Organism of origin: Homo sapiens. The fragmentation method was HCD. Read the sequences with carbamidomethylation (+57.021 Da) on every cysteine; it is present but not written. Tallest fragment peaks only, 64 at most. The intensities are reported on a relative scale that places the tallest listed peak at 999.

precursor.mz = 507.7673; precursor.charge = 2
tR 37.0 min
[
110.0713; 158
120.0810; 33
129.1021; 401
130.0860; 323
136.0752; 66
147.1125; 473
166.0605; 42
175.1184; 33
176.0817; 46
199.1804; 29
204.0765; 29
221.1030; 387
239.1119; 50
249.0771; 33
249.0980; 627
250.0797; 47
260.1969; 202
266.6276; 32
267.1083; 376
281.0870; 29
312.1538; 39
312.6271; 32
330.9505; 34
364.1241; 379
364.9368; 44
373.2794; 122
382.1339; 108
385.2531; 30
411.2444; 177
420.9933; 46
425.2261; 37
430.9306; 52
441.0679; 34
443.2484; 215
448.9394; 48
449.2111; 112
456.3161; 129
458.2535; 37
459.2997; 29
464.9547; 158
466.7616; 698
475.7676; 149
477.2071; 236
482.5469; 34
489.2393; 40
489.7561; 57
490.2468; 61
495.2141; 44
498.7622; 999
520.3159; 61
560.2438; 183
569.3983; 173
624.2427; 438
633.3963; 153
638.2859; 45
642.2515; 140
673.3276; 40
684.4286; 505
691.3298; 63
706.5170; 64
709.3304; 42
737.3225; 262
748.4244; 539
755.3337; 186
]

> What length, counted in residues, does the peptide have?
8 residues.

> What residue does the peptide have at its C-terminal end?
That is lysine (K).

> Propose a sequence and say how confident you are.
  EHDLM(ox)LLK: near certain

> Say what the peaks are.
147.11 → y1
260.20 → y2
373.28 → y3
520.32 → y4
633.40 → y5
748.42 → y6
443.25 → y7++
267.11 → b2
382.13 → b3
495.21 → b4
642.25 → b5
755.33 → b6
129.10 → y1-H2O
130.09 → y1-NH3
456.32 → y4-CH4SO
569.40 → y5-CH4SO
684.43 → y6-CH4SO
411.24 → y7-CH4SO++
249.10 → b2-H2O
364.12 → b3-H2O
477.21 → b4-H2O
624.24 → b5-H2O
312.63 → b5-H2O++
737.32 → b6-H2O
239.11 → a2
475.77 → precursor-CH4SO++
498.76 → precursor-H2O++
489.24 → DLM(ox)L internal
110.07 → imm. H

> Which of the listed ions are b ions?
b2, b3, b4, b5 and b6.

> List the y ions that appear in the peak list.
y1, y2, y3, y4, y5, y6 and y7.

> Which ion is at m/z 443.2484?
Ion: y7++. m/z: 443.2484. Corresponds to the last 7 residues (HDLMLLK), charge 2+.